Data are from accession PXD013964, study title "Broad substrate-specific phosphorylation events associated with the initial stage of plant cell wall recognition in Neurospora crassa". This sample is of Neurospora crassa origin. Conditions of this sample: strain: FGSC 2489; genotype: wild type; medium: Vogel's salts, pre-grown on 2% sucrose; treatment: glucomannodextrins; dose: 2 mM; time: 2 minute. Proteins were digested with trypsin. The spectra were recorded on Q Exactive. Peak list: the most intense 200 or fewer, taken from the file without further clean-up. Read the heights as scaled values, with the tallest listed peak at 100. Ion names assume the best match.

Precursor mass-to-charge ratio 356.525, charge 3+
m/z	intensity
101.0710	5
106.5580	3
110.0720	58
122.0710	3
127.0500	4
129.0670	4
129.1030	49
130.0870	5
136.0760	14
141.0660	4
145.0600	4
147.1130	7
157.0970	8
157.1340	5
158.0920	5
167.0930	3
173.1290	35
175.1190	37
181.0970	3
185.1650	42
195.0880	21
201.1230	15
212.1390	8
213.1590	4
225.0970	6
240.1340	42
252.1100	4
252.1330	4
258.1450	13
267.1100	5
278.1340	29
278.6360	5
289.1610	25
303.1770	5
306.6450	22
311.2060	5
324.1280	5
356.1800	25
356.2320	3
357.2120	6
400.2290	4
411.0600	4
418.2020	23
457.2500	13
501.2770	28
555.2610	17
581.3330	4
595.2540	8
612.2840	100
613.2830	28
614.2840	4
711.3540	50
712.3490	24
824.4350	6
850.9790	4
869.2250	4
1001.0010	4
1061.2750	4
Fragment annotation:
m/z 110.0720: Imm-H
m/z 127.0500: int GS-H2O
m/z 129.1030: a2
m/z 145.0600: int GS
m/z 157.0970: b2
m/z 158.0920: y1-NH3
m/z 167.0930: int GH-CO
m/z 173.1290: int SL-CO
m/z 175.1190: y1
m/z 185.1650: int LV-CO
m/z 195.0880: int GH
m/z 201.1230: int SL
m/z 213.1590: int LV
m/z 240.1340: int GSL-H2O
m/z 258.1450: int GSL
m/z 267.1100: int HE
m/z 278.1340: y4 2+
m/z 278.6360: y4 2+ isotope
m/z 289.1610: y2
m/z 306.6450: y5 2+
m/z 324.1280: int GHE
m/z 357.2120: int GSLV
m/z 418.2020: y3
m/z 555.2610: y4
m/z 595.2540: y5-NH3
m/z 612.2840: y5
m/z 613.2830: y5 isotope
m/z 614.2840: y5 2nd isotope
m/z 711.3540: y6
m/z 824.4350: y7
ID: VGSLVGHENR (almost certain)
Molecular formula: C44H74N16O15; Matched intensity: 76%; Backbone bonds with an ion: 8 of 9; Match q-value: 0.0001; Species: Neurospora crassa; Stretches of unproven order: V1-G2